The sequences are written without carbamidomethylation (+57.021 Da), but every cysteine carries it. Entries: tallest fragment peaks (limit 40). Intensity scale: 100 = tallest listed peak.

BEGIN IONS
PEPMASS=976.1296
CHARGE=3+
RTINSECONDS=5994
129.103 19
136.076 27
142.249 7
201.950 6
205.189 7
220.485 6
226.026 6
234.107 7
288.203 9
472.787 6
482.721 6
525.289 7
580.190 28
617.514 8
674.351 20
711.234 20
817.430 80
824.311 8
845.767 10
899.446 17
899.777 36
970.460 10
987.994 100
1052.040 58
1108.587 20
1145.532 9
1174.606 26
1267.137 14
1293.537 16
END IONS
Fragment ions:
288.203: y2
674.351: y6
817.430: y14++
987.994: y17++
1052.040: y18++
1108.587: y19++
1267.137: y22++
899.446: y23+++
580.190: b5
711.234: b6
824.311: b7
1293.537: b11
970.460: p-NH3+++
136.076: immonium Y
899.777: y23+++ isotope
Likeliest peptide: DDYGEMIKPEDYRLAEIVDAEGEIR (prob. 90%)
Molecular formula: C126H196N32O46S
Intensity explained: 78%
Backbone bonds with an ion: 9 of 24
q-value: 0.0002
Source protein: Cleavage and polyadenylation specificity factor subunit 2 (LOC113492478, A0A7E5VBS3)
Position in protein: 472-496
Precursor neutral mass: 2925.367 Da
Order not fixed by the main ion series: G4-E5, P9-D11, Y12-D19, A20-E23, I24-R25

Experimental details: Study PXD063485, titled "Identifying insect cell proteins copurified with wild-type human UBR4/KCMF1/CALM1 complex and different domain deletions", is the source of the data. The sample comes from Trichoplusia ni. Human UBR4/KCMF1/CALM1 E4 ubiquitin ligase complexes (wild type and deletions of the KCMF1 ZZ-DZB domain, the UBR4 BS2 domain or the UBR4 UBL domain) were purified from insect cells. LC-MS identified insect proteins that copurify with the complexes, looking for proteins lost on domain deletion. Digests with three proteases were used to map the native N-termini of the copurified proteins. Each run is a combined search result covering several complex variants. For digestion, Asp-N was used. How were the spectra acquired? On Orbitrap Exploris 480, using HCD.